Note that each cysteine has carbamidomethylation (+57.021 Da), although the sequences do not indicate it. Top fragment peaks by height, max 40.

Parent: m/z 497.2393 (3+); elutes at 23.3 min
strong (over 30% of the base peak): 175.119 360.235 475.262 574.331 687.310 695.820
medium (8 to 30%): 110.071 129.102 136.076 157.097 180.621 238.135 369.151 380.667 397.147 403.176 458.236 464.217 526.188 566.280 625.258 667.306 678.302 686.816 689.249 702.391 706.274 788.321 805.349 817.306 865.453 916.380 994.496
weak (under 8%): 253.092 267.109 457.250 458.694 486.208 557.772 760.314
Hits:
* VGSDHEYQVN(+0.98)GKR, 0.99
Modified residues: deamidation on N10 | Chemical formula: C62H96N20O23 | Monoisotopic mass: 1488.6957 Da | Matched intensity: 84% | Backbone bonds with an ion: 10 of 12 | From protein: Septin-9 (SEPTIN9, Q9UHD8)
Ion assignments: immonium H (110.071), a2 (129.102), immonium Y (136.076), b2 (157.097), y1 (175.119), y3^2 (180.621), y4^2 (238.135), int. DH (253.092), int. HE (267.109), y3 (360.235), int. GSDH (397.147), y4-H2O (457.250), y4-NH3 (458.236), b8^2 (458.694), y12^3 (464.217), y4 (475.262), y9-NH3^2 (557.772), y9^2 (566.280), y5 (574.331), b6 (625.258), y11^2 (667.306), y12-H2O^2 (686.816), y12-NH3^2 (687.310), y12^2 (695.820), y6 (702.391), b7 (788.321), y7 (865.453), b8 (916.380), y8 (994.496)

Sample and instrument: The sample is from Homo sapiens. Tandem mass spectra were obtained by HCD.